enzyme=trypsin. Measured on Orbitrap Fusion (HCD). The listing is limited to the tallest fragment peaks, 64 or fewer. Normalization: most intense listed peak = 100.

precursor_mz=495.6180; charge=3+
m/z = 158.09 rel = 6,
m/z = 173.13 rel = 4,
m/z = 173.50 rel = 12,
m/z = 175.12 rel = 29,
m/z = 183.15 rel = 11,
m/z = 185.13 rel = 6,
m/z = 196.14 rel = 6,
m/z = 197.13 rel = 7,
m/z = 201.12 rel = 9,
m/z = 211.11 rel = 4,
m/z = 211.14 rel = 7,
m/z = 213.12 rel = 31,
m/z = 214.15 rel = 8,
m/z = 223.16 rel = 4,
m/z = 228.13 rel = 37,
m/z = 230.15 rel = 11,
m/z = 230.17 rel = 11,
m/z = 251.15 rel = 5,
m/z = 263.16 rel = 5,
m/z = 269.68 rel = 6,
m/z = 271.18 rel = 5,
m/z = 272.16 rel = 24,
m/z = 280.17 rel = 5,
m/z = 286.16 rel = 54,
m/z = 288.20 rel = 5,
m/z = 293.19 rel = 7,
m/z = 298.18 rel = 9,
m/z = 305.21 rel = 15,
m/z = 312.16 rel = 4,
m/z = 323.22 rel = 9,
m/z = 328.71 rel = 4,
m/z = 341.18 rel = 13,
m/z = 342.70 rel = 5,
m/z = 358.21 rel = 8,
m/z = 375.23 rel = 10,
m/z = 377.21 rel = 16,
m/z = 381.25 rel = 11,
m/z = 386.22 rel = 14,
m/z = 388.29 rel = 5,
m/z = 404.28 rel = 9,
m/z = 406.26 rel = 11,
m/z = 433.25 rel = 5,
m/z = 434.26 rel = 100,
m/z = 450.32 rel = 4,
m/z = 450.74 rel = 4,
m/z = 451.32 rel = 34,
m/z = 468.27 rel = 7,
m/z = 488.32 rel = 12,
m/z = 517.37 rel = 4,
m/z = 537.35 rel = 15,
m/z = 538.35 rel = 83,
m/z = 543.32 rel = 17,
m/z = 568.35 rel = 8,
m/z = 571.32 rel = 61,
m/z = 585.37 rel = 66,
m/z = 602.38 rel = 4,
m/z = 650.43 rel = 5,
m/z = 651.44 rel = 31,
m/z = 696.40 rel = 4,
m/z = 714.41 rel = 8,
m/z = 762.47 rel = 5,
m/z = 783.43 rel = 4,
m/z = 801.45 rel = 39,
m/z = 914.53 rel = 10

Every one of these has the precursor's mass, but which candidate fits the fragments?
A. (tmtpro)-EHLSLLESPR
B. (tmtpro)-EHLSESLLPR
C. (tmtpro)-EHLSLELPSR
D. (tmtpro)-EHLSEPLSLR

Answer: D

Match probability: 99%
Annotation: 158.09 is y1-NH3; 173.13 is int. LS-CO; 175.12 is y1; 183.15 is int. PL-CO; 201.12 is int. LS; 211.14 is int. PL; 223.16 is int. HL-CO; 251.15 is int. HL; 271.18 is y2-NH3; 280.17 is int. PLS-H2O; 286.16 is b2(2+); 288.20 is y2; 293.19 is y5(2+); 298.18 is int. PLS; 305.21 is tag ion; 342.70 is b3(2+); 358.21 is y3-NH3; 375.23 is y3; 377.21 is b4-H2O(2+); 386.22 is b4(2+); 406.26 is a1; 434.26 is b1; 450.74 is b5(2+); 488.32 is y4; 543.32 is a2; 568.35 is y5-NH3; 571.32 is b2; 585.37 is y5; 696.40 is y6-H2O; 714.41 is y6; 783.43 is y7-H2O; 801.45 is y7; 914.53 is y8